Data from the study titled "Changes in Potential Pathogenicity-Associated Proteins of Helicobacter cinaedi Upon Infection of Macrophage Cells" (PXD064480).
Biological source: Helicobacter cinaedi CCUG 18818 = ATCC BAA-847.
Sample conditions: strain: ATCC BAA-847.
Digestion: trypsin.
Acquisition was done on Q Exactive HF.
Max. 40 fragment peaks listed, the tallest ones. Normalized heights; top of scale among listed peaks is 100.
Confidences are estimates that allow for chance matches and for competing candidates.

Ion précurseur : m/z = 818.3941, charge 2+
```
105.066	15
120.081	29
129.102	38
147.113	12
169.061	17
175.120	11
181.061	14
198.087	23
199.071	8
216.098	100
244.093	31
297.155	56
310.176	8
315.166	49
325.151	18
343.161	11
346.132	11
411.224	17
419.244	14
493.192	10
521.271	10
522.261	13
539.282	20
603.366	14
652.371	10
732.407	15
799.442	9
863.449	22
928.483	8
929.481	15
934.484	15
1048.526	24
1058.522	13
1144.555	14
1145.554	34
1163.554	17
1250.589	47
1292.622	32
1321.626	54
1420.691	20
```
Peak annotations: y1 = 175.12; y3 = 419.24; y5 = 603.37; y6 = 732.41; y7 = 863.45; y8 = 934.48; y9 = 1048.53; y10 = 1163.55; y11 = 1250.59; y12 = 1321.63; y13 = 1420.69; b2 = 216.10; b3 = 315.17; y10-H2O = 1145.55; b2-H2O = 198.09; b2-NH3 = 199.07; b3-H2O = 297.16
Match: SQVASDNAMEAILMR [0.99]
Monoisotopic mass: 1634.7756 Da
Precursor error: -1.2 ppm
Bond coverage: 11 of 14
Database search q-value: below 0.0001
Protein: Phosphate ABC transporter substrate-binding protein (HCBAA847_0507, A0AAI8QGH7)
Residues: 68-82
Protein's organism: Helicobacter cinaedi
Residues the ladder does not order: S1-Q2, A11-I12, L13-M14